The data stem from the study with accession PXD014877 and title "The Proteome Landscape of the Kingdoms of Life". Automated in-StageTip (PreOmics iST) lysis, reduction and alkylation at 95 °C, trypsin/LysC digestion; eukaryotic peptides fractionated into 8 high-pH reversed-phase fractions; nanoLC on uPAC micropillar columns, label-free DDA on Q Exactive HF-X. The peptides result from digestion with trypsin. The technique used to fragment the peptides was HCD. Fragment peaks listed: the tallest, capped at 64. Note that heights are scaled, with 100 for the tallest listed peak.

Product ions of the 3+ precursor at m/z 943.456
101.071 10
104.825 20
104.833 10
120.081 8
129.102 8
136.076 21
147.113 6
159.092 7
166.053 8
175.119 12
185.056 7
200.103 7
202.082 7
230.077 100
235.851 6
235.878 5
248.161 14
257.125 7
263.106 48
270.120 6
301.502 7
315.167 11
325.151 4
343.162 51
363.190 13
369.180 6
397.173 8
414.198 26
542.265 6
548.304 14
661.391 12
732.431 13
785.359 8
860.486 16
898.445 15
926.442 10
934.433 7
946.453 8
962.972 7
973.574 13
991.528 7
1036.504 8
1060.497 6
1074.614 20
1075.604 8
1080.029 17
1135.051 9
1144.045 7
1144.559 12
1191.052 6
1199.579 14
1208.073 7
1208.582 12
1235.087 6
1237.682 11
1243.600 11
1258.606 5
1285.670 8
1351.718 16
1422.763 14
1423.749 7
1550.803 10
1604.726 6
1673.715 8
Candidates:
  DNLAQQSFNMEQANYTIQALK(+57.02)DTK, probability 0.90
Molecular formula: C120H190N34O43S; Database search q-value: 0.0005; Taxon: Gallus gallus
Identified fragments: 147.113 [y1], 248.161 [y2], 363.190 [y3], 548.304 [y4], 661.391 [y5], 732.431 [y6], 860.486 [y7], 973.574 [y8], 1074.614 [y9], 1237.682 [y10], 1351.718 [y11], 1422.763 [y12], 1550.803 [y13], 962.972 [y16^2], 1036.504 [y17^2], 1080.029 [y18^2], 1144.045 [y19^2], 1208.073 [y20^2], 1243.600 [y21^2], 230.077 [b2], 343.162 [b3], 414.198 [b4], 542.265 [b5], 129.102 [y1-H2O], 1135.051 [y19-H2O^2], 1199.579 [y20-NH3^2], 1235.087 [y21-NH3^2], 325.151 [b3-H2O], 397.173 [b4-NH3], 202.082 [a2], 315.167 [a3], 200.103 [int. AQ], 257.125 [int. QQ], 101.071 [immonium Q], 120.081 [immonium F], 136.076 [immonium Y], 1208.582 [y20^2 13C]